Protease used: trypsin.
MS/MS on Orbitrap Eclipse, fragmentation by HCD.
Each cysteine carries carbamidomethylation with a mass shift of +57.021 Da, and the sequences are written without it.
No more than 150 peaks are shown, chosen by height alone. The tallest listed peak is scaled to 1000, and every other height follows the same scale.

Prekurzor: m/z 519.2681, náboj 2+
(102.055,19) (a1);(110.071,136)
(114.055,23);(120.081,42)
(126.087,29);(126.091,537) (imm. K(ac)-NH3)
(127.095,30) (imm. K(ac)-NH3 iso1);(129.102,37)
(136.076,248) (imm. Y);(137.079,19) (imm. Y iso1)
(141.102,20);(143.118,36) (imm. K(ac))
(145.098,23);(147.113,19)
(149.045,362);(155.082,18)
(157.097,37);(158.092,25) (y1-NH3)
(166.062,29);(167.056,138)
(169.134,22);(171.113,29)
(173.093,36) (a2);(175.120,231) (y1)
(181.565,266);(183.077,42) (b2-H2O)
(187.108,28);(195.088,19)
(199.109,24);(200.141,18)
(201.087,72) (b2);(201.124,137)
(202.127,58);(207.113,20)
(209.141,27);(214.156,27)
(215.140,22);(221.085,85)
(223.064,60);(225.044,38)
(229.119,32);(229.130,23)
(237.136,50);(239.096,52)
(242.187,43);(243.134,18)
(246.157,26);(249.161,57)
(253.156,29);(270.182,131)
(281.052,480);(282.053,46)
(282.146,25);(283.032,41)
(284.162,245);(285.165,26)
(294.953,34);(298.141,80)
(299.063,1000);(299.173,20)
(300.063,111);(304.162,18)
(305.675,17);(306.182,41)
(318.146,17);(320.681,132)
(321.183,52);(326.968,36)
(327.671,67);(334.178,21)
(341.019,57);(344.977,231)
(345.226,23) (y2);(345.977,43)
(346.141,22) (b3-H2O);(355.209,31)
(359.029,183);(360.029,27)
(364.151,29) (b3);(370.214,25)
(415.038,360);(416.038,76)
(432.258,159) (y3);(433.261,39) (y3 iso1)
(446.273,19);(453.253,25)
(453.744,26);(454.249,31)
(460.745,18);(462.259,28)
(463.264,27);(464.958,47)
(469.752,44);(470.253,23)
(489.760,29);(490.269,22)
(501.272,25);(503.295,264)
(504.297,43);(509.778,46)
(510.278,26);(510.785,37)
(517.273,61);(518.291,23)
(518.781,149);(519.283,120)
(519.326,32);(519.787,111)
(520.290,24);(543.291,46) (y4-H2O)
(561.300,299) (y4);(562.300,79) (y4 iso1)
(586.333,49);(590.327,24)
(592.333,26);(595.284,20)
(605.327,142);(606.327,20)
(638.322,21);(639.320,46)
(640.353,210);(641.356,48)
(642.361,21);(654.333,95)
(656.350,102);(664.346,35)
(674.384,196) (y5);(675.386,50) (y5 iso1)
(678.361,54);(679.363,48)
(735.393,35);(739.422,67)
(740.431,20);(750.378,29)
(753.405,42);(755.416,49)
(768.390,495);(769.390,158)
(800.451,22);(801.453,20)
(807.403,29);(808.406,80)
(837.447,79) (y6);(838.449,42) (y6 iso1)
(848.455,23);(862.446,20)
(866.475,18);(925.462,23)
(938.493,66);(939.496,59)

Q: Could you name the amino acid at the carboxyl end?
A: Arginine, written R.

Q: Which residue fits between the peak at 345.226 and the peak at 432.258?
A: The two peaks differ by 87.032; this matches serine (S), residue mass 87.032.

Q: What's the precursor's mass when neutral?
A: 1036.522 Da, calculated as (m/z − 1.00728) × 2.

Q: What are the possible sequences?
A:
* EAYLESK(+42.01)R (0.99)

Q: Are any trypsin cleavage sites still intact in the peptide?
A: None.

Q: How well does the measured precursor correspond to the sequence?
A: We calculate m/z 519.2667, so the error is +2.6 ppm.

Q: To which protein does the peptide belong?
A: ARF3-interacting protein 1 (AFI1, Q99222), residues 829 to 836.

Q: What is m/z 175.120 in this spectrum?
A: m/z 175.120 is labelled y1, which refers to the last residue (R), charge 1+.